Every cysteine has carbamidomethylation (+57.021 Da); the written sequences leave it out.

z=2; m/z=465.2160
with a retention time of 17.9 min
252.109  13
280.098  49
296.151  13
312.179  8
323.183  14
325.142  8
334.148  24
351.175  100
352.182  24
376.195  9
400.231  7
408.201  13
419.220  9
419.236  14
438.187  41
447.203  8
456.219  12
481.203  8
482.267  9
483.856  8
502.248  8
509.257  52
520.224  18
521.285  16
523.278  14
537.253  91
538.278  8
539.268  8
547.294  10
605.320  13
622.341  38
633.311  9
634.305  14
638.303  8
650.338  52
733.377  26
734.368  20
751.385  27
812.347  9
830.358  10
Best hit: VNHWLTC - 95%
Molecular formula: C41H60N12O11S
Monoisotopic mass: 928.4225 Da
Precursor error: -5.5 ppm
Bonds covered: 5 of 6
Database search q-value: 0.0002
Protein match: Unconventional myosin-VI (MYO6, Q9UM54)
Neutral mass: 928.417 Da
Termini: one end was not made by the enzyme
Residues the ladder does not order: N2-H3
Peak labels:
m/z 280.098: y2
m/z 830.358: y6
m/z 351.175: b3
m/z 537.253: b4
m/z 650.338: b5
m/z 751.385: b6
m/z 376.195: b6^2
m/z 812.347: y6-H2O
m/z 334.148: b3-NH3
m/z 520.224: b4-NH3
m/z 633.311: b5-NH3
m/z 733.377: b6-H2O
m/z 734.368: b6-NH3
m/z 323.183: a3
m/z 509.257: a4
m/z 622.341: a5
m/z 456.219: precursor-H2O^2
m/z 252.109: internal NH
m/z 438.187: internal NHW
m/z 538.278: internal HWLT

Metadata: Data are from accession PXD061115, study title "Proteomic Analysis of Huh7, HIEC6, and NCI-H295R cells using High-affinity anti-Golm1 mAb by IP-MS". Biological source: Homo sapiens. The peptides come from proteins digested with trypsin. What were the spectra measured on? Bruker Daltonics timsTOF series.